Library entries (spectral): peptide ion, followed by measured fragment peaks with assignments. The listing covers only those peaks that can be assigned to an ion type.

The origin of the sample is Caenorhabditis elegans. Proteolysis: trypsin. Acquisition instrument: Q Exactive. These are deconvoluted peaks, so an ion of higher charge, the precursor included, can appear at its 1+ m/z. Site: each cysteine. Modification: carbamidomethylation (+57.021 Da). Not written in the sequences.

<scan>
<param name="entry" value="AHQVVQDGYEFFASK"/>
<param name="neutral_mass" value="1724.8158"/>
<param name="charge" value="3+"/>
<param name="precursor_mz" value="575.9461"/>
<peak_list>
  <peak mz="147.112" relInt="447" ann="y1"/>
  <peak mz="209.104" relInt="157" ann="b2"/>
  <peak mz="234.145" relInt="204" ann="y2"/>
  <peak mz="305.180" relInt="106" ann="y3"/>
  <peak mz="337.163" relInt="283" ann="b3"/>
  <peak mz="436.230" relInt="999" ann="b4"/>
  <peak mz="452.250" relInt="237" ann="y4"/>
  <peak mz="535.299" relInt="465" ann="b5"/>
  <peak mz="599.316" relInt="245" ann="y5"/>
  <peak mz="728.358" relInt="651" ann="y6"/>
  <peak mz="1063.461" relInt="105" ann="y9"/>
</peak_list>
</scan>
Conf.: 0.99